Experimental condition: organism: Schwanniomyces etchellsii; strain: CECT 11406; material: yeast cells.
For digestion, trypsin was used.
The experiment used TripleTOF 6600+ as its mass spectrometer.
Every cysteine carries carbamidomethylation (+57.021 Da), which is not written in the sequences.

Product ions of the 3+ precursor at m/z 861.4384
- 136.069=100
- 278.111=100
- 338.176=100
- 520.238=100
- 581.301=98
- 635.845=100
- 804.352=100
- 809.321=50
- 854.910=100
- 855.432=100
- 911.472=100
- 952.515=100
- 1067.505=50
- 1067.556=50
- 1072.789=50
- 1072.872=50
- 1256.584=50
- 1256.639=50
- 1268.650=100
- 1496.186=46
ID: YNLEQLITQLDVDDDLLKDYR, 90%
Modifications: none | Chemical formula: C114H180N28O40 | Error: +0.9 ppm | Matched intensity: 44% | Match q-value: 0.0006 | Observed mass: 2581.293 Da
Annotated peaks: {"278.111": "b2", "338.176": "y2", "520.238": "b4", "581.301": "y4", "854.910": "y14²⁺", "855.432": "prec-H2O³⁺", "911.472": "y15²⁺"}